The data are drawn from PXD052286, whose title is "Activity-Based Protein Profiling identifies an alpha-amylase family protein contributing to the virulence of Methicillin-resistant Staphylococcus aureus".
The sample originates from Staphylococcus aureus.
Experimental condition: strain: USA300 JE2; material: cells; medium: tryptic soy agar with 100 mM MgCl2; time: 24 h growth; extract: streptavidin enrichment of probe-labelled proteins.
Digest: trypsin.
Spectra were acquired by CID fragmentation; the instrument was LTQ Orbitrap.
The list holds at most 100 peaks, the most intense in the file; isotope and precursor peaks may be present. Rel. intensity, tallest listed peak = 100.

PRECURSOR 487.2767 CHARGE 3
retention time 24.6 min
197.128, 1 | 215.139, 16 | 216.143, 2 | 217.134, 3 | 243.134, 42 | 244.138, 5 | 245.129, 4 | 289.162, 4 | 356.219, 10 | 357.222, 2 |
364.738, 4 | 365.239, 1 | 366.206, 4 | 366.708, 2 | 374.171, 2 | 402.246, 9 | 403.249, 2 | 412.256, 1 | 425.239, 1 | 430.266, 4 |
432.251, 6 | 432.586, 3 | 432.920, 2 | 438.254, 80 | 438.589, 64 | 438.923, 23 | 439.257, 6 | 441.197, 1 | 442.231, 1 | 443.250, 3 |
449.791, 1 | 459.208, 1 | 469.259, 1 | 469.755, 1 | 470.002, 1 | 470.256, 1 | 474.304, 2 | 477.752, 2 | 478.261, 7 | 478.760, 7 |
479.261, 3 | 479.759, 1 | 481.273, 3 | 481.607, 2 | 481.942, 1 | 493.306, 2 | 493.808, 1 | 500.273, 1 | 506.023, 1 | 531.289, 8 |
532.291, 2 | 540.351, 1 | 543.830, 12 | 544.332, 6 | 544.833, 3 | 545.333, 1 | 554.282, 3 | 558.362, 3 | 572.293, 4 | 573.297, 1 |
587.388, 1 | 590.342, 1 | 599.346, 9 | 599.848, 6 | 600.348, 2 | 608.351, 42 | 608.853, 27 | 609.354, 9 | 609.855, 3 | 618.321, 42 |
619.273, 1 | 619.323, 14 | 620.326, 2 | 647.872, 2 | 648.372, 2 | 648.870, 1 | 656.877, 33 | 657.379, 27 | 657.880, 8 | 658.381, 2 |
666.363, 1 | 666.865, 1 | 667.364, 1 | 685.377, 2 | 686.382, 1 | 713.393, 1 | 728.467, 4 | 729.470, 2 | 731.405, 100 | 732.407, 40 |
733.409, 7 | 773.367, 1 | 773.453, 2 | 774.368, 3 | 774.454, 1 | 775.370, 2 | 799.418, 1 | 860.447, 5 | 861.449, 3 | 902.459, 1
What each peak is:
y4: 430.266
y5: 558.362
y7: 728.467
y7++: 364.738
y9++: 449.791
y10++: 493.306
y11++: 543.830
y12++: 608.351
y13++: 656.877
y13+++: 438.254
b2: 245.129
b3: 374.171
b6: 619.273
b9: 902.459
y4-H2O: 412.256
y5-H2O: 540.351
y12-H2O++: 599.346
y13-H2O++: 647.872
a2: 217.134
precursor-H2O+++: 481.273
y7++ M+1: 365.239
y13+++ M+1: 438.589
y13+++ M+2: 438.923
y13+++ M+3: 439.257
precursor-H2O+++ M+1: 481.607
precursor-H2O+++ M+2: 481.942
y10++ M+1: 493.808
y11++ M+1: 544.332
y11++ M+2: 544.833
y11++ M+3: 545.333
y12-H2O++ M+1: 599.848
y12-H2O++ M+2: 600.348
y12++ M+1: 608.853
y12++ M+2: 609.354
y12++ M+3: 609.855
y13-H2O++ M+1: 648.372
y13-H2O++ M+2: 648.870
y13++ M+1: 657.379
y13++ M+2: 657.880
y13++ M+3: 658.381
y7 M+1: 729.470
Likeliest peptide: FPETSGIGIKPVSK
Confidence: 99%
Mods: none
Intensity explained: 51%
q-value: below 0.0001
Source protein: Isocitrate dehydrogenase [NADP] (icd, P65099)
Location: 180-193
Precursor neutral mass: 1458.808 Da